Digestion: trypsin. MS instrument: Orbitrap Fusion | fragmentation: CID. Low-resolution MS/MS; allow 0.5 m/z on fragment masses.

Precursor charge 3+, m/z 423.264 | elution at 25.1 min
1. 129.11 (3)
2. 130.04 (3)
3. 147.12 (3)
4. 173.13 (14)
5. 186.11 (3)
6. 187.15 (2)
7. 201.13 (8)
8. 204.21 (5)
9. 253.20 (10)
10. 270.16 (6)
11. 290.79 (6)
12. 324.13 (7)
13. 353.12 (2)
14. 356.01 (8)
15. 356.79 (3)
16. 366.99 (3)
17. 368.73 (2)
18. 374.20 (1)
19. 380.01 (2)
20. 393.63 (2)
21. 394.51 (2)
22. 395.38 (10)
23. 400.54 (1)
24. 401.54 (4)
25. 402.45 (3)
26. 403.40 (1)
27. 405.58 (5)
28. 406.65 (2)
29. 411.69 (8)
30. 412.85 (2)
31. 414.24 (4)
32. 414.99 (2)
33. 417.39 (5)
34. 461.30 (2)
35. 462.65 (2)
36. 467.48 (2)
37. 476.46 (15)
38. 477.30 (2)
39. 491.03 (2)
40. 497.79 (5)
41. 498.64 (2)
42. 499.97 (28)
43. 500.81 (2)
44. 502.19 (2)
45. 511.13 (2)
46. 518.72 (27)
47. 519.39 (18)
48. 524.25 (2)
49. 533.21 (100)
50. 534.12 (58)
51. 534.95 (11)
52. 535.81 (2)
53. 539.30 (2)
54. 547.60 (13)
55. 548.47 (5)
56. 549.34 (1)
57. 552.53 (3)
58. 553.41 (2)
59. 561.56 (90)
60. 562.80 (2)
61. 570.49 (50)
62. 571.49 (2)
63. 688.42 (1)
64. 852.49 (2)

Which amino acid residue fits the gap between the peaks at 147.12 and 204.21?
The observed gap, 57.09, agrees with the residue mass of glycine (G), 57.02.

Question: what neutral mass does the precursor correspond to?
1266.770 Da, calculated as (m/z − 1.00728) × 3.

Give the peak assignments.
147.12 (y_1), 204.21 (y_2), 499.97 (y_11(2+)), 270.16 (b_2), 290.79 (b_5(2+)), 476.46 (b_10(2+)), 533.21 (b_11(2+)), 561.56 (b_12(2+)), 129.11 (y_1-H2O), 253.20 (b_2-NH3), 395.38 (b_8-H2O(2+))

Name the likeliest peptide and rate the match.
LRPGRGIGSGLGK
ID confidence: confident, 99%

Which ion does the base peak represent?
The signal at m/z 533.21 is annotated b_11(2+): the first 11 residues (LRPGRGIGSGL), charge 2+.